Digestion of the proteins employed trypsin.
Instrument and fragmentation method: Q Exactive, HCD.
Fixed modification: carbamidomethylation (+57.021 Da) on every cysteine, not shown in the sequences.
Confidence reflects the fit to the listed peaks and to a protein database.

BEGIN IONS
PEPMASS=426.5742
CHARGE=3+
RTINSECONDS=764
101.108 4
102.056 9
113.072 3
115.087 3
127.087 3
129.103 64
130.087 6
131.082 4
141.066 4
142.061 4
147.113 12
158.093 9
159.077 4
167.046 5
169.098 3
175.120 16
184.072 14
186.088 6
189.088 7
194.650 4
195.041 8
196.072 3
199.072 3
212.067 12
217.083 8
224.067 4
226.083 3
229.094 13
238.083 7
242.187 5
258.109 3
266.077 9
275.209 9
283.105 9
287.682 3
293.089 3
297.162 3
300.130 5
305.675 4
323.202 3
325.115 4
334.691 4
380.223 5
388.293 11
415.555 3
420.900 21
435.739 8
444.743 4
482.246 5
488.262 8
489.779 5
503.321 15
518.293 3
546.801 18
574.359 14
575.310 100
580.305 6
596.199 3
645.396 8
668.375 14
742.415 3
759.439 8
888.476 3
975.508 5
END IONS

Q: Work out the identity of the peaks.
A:
175.120: y1 +R
668.375: y6
334.691: y6 2+
489.779: y9 2+ +PGR
518.293: y10 2+ +G
546.801: y11 2+ +G
575.310: y12 2+ +G
305.675: b7 2+
158.093: y1-NH3
169.098: b2-NH3
113.072: b3-H2O 2+
297.162: b7-NH3 2+
101.108: a1
420.900: parent-NH3 3+
102.056: immonium E

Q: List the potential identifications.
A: KGGGPGRPPVAER (confidence 99%)

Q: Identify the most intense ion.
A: m/z 575.310 is assigned as y12 2+, that is, the last 12 residues (GGGPGRPPVAER), charge 2+.